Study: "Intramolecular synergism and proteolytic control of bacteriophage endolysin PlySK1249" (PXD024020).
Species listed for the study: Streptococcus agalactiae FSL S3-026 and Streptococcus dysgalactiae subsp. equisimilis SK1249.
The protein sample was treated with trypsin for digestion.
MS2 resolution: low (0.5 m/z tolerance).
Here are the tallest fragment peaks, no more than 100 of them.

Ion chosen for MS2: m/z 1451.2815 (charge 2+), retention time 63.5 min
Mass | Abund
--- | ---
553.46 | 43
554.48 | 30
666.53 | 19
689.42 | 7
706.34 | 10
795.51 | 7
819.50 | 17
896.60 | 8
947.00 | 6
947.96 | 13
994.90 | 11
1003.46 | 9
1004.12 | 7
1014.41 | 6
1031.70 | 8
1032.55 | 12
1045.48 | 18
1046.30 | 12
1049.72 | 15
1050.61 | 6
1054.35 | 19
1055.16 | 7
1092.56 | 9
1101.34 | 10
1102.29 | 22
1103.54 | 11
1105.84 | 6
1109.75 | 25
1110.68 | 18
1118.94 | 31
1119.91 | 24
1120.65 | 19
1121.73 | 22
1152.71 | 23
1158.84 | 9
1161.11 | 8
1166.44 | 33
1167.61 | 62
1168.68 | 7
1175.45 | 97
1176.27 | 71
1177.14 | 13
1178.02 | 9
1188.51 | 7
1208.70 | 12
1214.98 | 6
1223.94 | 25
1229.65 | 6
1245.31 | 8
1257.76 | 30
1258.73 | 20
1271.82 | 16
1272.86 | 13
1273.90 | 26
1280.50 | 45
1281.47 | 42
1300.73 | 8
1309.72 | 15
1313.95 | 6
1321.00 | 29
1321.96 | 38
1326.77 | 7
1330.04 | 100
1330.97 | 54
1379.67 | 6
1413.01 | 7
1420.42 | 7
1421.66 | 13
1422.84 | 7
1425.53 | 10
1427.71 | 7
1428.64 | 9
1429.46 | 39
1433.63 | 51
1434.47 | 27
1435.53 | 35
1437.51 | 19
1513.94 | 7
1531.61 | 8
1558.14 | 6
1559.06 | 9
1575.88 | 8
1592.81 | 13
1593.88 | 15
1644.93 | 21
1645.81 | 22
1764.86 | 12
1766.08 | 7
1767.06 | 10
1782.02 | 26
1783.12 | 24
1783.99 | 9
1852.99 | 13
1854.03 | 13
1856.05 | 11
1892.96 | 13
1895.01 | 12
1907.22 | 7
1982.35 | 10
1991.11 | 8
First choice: NQVNIHLTEAHSTFTAQLTEIPIVPK [near certain]
Calculated monoisotopic mass: 2900.5396 Da
Precursor error: +3.0 ppm
Matched intensity: 46%
Bonds covered: 16 of 25
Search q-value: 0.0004
What each peak is:
m/z 553.46: y5
m/z 666.53: y6
m/z 689.42: b6-NH3
m/z 706.34: b6
m/z 795.51: y7
m/z 819.50: b7
m/z 896.60: y8
m/z 947.00: b17++
m/z 1031.70: b9-H2O
m/z 1032.55: b9-NH3
m/z 1049.72: b9
m/z 1050.61: b9 isotope
m/z 1092.56: a10
m/z 1118.94: b20++
m/z 1120.65: b10
m/z 1167.61: y21++
m/z 1175.45: b21++
m/z 1208.70: y11
m/z 1223.94: y22++ or b22++
m/z 1229.65: a11
m/z 1257.76: b11
m/z 1258.73: b11 isotope
m/z 1280.50: b23++ or y23++
m/z 1309.72: y12
m/z 1326.77: b12-H2O
m/z 1330.04: b24++ or y24++
m/z 1427.71: b13-H2O
m/z 1428.64: b13-NH3
m/z 1558.14: y14
m/z 1575.88: b14-NH3
m/z 1592.81: b14
m/z 1593.88: b14 isotope
m/z 1644.93: y15
m/z 1645.81: y15 isotope
m/z 1764.86: b16
m/z 1782.02: y16
m/z 1783.12: y16 isotope
m/z 1852.99: y17
m/z 1854.03: y17 isotope
m/z 1892.96: b17
m/z 1982.35: y18